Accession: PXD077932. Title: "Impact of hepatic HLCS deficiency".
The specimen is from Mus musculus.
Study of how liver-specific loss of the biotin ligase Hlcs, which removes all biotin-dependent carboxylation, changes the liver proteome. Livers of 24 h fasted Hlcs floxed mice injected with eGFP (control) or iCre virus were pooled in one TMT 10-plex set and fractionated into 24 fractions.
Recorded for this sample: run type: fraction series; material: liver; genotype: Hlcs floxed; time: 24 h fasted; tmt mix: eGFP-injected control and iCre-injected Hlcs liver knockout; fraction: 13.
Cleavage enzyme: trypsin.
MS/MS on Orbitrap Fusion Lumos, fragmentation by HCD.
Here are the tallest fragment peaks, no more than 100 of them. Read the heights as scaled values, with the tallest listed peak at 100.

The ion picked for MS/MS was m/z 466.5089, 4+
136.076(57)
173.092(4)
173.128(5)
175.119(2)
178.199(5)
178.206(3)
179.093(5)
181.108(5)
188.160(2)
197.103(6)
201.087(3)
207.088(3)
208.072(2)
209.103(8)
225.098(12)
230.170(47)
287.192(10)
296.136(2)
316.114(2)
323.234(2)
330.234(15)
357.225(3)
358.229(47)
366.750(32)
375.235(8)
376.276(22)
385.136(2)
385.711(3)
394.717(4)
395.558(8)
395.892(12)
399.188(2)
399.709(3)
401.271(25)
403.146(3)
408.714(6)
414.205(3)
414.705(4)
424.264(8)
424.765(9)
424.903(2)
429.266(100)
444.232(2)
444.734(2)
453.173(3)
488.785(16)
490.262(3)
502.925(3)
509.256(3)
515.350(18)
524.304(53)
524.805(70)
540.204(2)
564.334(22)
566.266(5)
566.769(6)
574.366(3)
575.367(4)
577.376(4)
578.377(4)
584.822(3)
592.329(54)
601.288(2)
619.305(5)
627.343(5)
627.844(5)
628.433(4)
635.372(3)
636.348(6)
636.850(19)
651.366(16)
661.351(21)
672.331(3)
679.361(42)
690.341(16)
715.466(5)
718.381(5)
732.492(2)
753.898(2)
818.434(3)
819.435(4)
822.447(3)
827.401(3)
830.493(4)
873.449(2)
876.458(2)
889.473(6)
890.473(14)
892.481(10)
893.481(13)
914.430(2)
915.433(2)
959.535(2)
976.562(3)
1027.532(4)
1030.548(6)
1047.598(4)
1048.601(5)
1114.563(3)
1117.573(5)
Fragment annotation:
376.276,y1
323.234,y3 2+
732.492,y4
366.750,y4 2+
424.264,y5 2+
976.562,y6
488.785,y6 2+
1047.598,y7
524.304,y7 2+
395.558,y8 3+
636.348,y9 2+
287.192,b1
358.229,b2
429.266,b3
592.329,b4
679.361,b5
408.714,b6 2+
444.232,b7 2+
566.266,b9 2+
515.350,y2-NH3
628.433,y3-NH3
715.466,y4-NH3
830.493,y5-NH3
959.535,y6-NH3
627.343,y9-H2O 2+
661.351,b5-H2O
399.709,b6-H2O 2+
330.234,a2
401.271,a3
564.334,a4
651.366,a5
173.092,int. AE-CO
181.108,int. HA-CO
197.103,int. SH-CO
201.087,int. AE
207.088,int. SH-H2O
209.103,int. HA
225.098,int. SH
296.136,int. SHA
316.114,int. AED
357.225,int. SIR
403.146,int. AEDS
453.173,int. HAED
136.076,imm. Y
230.170,cleaved tag
444.734,b7 2+ M+1
524.805,y7 2+ M+1
566.769,b9 2+ M+1
627.844,y9-H2O 2+ M+1
1048.601,y7 M+1
First choice: [TMT6plex]-GAAYSHAEDSIRK[TMT6plex]
Assignment confidence: 99%
Formula: C75[13C]8H133N21[15N]2O25 | Precursor error: +0.7 ppm | Matched intensity: 77% | From protein: 2-hydroxyacyl-CoA lyase 1 (Hacl1, Q9QXE0) | Residues the ladder does not order: I11-R12